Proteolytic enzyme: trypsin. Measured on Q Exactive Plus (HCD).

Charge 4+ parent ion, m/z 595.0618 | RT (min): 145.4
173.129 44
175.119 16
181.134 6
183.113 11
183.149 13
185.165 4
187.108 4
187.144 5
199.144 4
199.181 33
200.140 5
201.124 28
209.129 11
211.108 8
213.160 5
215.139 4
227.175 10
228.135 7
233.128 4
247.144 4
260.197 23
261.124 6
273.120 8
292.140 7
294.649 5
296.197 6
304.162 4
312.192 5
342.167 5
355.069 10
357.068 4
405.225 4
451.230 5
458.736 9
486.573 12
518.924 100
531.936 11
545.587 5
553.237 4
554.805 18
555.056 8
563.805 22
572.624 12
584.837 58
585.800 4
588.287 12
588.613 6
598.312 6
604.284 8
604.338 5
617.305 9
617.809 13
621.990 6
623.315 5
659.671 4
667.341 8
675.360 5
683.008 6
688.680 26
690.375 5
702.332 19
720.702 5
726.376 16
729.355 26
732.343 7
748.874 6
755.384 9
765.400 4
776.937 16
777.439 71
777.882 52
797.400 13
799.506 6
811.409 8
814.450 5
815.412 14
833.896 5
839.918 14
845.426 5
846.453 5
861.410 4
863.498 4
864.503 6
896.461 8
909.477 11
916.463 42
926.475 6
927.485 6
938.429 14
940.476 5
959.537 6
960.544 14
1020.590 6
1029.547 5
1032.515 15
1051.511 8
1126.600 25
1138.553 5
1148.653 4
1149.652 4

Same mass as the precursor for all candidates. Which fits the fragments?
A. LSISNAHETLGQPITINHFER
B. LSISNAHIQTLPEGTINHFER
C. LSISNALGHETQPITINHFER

(C)

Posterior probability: 99%
Ion assignments: 173.129 is a2; 916.463 is y7; 201.124 is b2; 688.680 is y18^3; 1126.600 is y9; 563.805 is y9^2; 702.332 is y5; 554.805 is y9-H2O^2; 726.376 is y19^3; 175.119 is y1; 1032.515 is y18^2; 839.918 is y14^2; 815.412 is y6; 617.809 is b12-NH3^2; 797.400 is y6-H2O; 588.287 is y4; 183.113 is b2-H2O; 755.384 is y20^3; 458.736 is y7^2; 896.461 is y15^2; 811.409 is y13^2; 273.120 is internal-SNA; 296.197 is b3-H2O; 1029.547 is y8; 294.649 is y4^2; 451.230 is y3; 312.192 is internal-PIT; 659.671 is y17^3; 304.162 is y2